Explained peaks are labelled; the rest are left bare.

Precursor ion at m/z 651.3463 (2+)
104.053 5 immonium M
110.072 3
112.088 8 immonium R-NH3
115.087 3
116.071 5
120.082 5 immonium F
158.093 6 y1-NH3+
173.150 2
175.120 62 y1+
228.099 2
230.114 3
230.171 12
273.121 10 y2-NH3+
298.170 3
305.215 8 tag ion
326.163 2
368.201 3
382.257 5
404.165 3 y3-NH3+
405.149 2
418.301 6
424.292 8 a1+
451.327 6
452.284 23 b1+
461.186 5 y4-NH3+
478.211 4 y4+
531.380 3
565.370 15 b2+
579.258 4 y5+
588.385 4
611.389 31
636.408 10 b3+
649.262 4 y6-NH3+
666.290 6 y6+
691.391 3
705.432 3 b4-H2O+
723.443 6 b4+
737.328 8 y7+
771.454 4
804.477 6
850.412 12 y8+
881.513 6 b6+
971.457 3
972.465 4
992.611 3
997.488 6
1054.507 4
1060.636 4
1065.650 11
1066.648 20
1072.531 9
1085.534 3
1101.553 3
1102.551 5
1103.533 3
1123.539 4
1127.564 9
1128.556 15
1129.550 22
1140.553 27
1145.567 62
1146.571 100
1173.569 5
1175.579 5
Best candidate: [TMTpro]-FIASTGMDR
Match confidence: 99%
Precursor error: +0.8 ppm | Explained intensity: 34% | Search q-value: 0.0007 | Taxon: Mus musculus

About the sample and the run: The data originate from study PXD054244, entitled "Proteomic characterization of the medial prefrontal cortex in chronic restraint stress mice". The sample is from Mus musculus. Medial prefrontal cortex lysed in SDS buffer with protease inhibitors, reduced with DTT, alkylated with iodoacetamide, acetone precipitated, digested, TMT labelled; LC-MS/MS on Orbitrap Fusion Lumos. Sample details: material: medial prefrontal cortex. Enzyme used for proteolysis: trypsin. MS instrument: Orbitrap Fusion Lumos.